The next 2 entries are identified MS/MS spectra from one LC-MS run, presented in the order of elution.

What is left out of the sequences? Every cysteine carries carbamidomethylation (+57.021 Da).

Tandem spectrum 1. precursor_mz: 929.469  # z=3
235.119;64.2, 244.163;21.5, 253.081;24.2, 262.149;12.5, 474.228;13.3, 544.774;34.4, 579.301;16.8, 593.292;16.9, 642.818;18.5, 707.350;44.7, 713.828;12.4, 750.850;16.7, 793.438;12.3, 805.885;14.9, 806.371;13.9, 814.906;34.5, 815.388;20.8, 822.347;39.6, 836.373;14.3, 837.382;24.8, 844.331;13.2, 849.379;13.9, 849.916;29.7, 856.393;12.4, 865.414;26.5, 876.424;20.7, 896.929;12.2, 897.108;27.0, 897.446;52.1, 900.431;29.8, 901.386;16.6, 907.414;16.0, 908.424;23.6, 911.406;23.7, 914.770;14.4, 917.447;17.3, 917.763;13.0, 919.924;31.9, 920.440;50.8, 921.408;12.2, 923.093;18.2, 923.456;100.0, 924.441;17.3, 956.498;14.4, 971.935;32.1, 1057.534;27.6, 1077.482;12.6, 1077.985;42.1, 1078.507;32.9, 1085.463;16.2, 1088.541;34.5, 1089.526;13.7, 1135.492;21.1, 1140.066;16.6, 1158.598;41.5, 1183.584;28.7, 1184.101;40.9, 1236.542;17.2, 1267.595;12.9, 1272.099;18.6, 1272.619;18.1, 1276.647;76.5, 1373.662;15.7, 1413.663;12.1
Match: PHWSGPRGNVPVESQTTYTISFTPK (prob. 0.90)
Explained intensity: 53%
Backbone bonds with an ion: 15 of 24
Residues the ladder does not order: G5-V10, T19-I20, S21-T23, P24-K25
Ion assignments:
ion	m/z
b2	235.119
y2	244.163
b10++	544.774
y5	579.301
b11++	593.292
b12++	642.818
b13++	707.350
b14++	750.850
y7	793.438
b15-H2O++	805.885
b15-NH3++	806.371
b15++	814.906
y15++	849.916
b16++	865.414
y24+++	897.108
y24+++ isotope	897.446
b17-NH3++	907.414
precursor-H2O+++	923.456
y8	956.498
y9	1057.534
b10	1088.541
y21++	1140.066
y10	1158.598
y22++	1183.584
b12-NH3	1267.595
b23++	1272.099
y23++	1276.647
y12	1373.662
b13	1413.663

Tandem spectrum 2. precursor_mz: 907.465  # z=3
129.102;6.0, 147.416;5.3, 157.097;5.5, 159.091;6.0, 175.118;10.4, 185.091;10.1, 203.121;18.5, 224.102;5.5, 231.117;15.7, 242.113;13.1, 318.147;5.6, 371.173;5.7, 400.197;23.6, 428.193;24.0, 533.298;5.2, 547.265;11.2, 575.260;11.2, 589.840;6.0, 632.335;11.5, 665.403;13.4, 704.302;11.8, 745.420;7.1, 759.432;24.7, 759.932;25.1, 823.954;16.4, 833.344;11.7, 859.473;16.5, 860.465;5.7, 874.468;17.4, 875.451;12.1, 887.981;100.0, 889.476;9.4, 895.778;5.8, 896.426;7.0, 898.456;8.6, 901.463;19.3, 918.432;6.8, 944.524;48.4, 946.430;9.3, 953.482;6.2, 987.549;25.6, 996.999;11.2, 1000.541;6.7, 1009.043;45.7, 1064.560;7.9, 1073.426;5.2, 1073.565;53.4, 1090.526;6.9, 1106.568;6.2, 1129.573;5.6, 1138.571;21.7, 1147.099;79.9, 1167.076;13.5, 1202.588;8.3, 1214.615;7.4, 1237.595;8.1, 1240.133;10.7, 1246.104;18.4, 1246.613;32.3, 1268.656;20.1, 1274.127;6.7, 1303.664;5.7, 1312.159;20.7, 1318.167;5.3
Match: PSGWFEELGAEPLEIHGTLATGPRR (prob. 0.99)
Explained intensity: 65%
Backbone bonds with an ion: 14 of 24
Residues the ladder does not order: P12-E14, H16-R24
Ion assignments:
ion	m/z
a2	157.097
imm W	159.091
y1	175.118
b2	185.091
b3-H2O	224.102
b3	242.113
a4	400.197
b4	428.193
y10++	533.298
a5	547.265
b5	575.260
y11++	589.840
b6	704.302
y14++	759.432
y14++ isotope	759.932
y15++	823.954
b7	833.344
y16++	859.473
y17++	887.981
precursor-H2O+++	901.463
a8	918.432
y18++	944.524
b8	946.430
y19++	1009.043
y20-H2O++	1064.560
y20++	1073.565
y21++	1147.099
y22++	1240.133
y23++	1268.656
y24++	1312.159

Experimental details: Experimental condition: run type: standard. Which fragmentation method? HCD. Sample: chemically synthesised peptides.